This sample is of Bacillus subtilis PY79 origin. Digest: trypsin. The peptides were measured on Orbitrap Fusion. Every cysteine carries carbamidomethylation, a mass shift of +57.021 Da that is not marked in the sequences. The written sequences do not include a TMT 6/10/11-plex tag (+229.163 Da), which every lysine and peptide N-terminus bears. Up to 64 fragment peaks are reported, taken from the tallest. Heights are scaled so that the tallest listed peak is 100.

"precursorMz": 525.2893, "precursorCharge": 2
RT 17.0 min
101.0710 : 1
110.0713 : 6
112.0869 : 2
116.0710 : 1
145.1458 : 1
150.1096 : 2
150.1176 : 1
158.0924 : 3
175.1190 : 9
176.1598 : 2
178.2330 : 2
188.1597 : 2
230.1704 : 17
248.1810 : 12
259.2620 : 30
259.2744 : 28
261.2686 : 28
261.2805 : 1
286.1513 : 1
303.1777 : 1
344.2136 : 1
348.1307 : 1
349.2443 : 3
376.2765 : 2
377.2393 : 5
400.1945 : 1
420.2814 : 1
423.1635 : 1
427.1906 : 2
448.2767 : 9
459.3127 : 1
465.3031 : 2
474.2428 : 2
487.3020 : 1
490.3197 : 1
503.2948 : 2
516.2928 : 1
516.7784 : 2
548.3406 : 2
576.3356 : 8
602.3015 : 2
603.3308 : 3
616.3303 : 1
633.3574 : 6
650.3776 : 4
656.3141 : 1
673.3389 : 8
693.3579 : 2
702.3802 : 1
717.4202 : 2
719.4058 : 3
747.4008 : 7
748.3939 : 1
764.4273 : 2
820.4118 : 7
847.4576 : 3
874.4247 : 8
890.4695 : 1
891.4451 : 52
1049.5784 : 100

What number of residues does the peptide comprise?
The peptide has 7 residues.

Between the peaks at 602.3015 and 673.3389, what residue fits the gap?
The gap equals 71.0374 and corresponds to alanine (A), which has a residue mass of 71.0371.

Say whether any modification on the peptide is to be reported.
None.

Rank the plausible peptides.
{"FAQGNQR": "99%"}

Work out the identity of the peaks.
y1+ +R 175.1190; y2+ +Q 303.1777; y4+ +GN 474.2428; y5+ +Q 602.3015; y6+ +A 673.3389; b1+ +F 377.2393; b2+ +A 448.2767; b3+ +Q 576.3356; b4+ +G 633.3574; b5+ +N 747.4008; y1-NH3+ 158.0924; y2-NH3+ 286.1513; y3-NH3+ 400.1945; y6-NH3+ 656.3141; b4-NH3+ 616.3303; a1+ 349.2443; a2+ 420.2814; a3+ 548.3406; a5+ 719.4058; p-NH3++ 516.7784; imm(Q) 101.0710; imm(R-NH3) 112.0869; intact tag 230.1704

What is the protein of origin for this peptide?
Type II restriction enzyme BsuMI component YdiR (ydiR, O35025), residues 64 to 70.

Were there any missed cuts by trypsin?
Missed cleavages: none.